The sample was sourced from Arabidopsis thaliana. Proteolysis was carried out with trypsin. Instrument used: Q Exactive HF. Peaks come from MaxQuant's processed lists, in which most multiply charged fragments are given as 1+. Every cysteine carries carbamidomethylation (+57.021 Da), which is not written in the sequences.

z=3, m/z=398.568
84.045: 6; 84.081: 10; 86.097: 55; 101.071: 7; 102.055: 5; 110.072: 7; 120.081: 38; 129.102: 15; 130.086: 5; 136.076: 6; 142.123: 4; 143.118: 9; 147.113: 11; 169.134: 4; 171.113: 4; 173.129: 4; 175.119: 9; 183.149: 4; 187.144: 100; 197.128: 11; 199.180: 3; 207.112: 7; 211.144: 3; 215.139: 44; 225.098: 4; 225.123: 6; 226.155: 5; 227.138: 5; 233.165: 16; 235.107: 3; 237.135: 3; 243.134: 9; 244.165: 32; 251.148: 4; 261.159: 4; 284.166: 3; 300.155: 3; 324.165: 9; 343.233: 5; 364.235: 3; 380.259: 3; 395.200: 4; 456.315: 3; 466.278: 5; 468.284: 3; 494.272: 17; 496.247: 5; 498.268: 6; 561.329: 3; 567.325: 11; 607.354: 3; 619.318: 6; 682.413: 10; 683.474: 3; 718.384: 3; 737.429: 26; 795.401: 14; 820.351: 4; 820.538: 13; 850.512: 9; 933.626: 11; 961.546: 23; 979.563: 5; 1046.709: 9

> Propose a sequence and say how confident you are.
TIELGLSHVPK 99%

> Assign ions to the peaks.
84.045  immonium E-H2O
84.081  immonium K-NH3
86.097  immonium L/I
102.055  immonium E
110.072  immonium H
129.102  y1-H2O
130.086  y1-NH3
143.118  int(LG-CO)
147.113  y1
171.113  int(LG)
187.144  a2
197.128  b2-H2O
215.139  b2
225.098  int(SH)
225.123  int(IE-H2O)
226.155  y2-H2O
227.138  y2-NH3
237.135  int(HV)
243.134  int(IE)
244.165  y2
284.166  y5++
300.155  int(ELG)
324.165  int(SHV)
343.233  y3
567.325  y5
737.429  y7
850.512  y8
961.546  y9-H2O
979.563  y9

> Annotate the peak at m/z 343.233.
At m/z 343.233: y3, corresponding to the last 3 residues (VPK), charge 1+.